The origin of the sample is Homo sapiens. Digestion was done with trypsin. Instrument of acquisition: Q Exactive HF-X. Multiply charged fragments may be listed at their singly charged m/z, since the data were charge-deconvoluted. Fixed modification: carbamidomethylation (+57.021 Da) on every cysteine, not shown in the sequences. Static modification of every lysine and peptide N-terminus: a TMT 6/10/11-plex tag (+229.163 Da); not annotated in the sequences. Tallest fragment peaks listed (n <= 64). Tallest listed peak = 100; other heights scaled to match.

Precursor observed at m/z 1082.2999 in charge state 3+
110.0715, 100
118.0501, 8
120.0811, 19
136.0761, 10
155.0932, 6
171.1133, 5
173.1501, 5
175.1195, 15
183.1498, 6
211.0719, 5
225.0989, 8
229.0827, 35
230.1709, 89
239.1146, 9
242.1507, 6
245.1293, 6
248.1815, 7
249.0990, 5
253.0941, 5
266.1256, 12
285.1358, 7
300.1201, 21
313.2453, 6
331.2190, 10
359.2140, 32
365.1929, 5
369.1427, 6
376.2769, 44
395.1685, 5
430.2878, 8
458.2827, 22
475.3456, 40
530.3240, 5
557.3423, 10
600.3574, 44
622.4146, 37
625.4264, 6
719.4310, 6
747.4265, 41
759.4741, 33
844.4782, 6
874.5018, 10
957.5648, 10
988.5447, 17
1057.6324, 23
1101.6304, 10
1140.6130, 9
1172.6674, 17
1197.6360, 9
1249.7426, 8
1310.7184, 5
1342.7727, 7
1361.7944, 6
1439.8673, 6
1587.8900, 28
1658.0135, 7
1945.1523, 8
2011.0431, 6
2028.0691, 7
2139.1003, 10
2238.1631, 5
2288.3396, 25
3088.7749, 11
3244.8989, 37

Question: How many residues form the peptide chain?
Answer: 22 residues long.

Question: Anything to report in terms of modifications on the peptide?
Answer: None.

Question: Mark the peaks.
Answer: 120.0811 imm. F, 175.1195 y(1), 230.1709 whole tag, 242.1507 int(VAA), 331.2190 a(1), 359.2140 b(1), 430.2878 a(2), 458.2827 b(2), 557.3423 y(5), 600.3574 b(4), 719.4310 a(5), 747.4265 b(5), 844.4782 b(6), 957.5648 b(7), 1249.7426 y(17)(2+), 1361.7944 y(9), 1587.8900 y(11), 1658.0135 b(11), 1945.1523 y(12), 2288.3396 y(15), 3244.8989 precursor

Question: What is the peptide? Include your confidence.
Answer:
* EVAAFPLPFVKPENKFWPTIAR (0.99)

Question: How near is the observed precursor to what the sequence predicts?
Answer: That is an error of -0.1 ppm, since the calculated m/z is 1082.3000.

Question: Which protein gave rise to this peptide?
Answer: Glycine dehydrogenase (decarboxylating), mitochondrial (GLDC, P23378), residues 967 to 988.